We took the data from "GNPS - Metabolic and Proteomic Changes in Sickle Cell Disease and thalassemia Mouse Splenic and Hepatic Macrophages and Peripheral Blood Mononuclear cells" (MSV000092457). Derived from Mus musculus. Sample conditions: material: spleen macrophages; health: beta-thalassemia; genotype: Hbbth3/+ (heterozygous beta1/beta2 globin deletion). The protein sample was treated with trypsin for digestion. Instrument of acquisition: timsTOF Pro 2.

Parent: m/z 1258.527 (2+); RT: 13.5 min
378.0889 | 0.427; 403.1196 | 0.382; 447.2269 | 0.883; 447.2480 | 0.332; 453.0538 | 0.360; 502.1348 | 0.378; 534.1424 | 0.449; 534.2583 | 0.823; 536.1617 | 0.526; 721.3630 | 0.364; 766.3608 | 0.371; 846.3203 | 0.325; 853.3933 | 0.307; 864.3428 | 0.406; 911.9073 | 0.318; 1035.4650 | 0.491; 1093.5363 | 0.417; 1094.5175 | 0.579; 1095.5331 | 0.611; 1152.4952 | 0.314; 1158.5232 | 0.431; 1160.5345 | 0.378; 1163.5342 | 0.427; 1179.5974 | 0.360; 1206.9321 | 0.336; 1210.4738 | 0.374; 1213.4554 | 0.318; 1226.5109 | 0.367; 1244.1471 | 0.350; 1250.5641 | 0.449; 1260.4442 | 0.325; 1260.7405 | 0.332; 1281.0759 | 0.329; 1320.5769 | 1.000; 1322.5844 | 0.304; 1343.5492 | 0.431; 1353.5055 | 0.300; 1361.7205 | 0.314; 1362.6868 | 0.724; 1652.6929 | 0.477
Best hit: GTM(ox)DDISQEEGSSQGEESVSGSQR
P(correct): 90%
Lower-ranked matches: none in contention
PTMs: oxidation on M3
Formula: C95H154N30O48S
Monoisotopic mass: 2515.0252 Da
Backbone bonds with an ion: 7 of 23
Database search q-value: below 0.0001
Taxon: Mus musculus
Residues whose order the peaks leave open: G1-D5, I6-Q8, E9-S12, G15-V19, G21-R24
Matched peaks: y4 447.2269, y5 534.2583, b5 536.1617, b8-H2O 846.3203, b8 864.3428, y10 1035.4650, y11 1163.5342, prec-CH4SO++ 1226.5109, y12 1250.5641, y13-NH3 1320.5769, b13 1353.5055, y16 1652.6929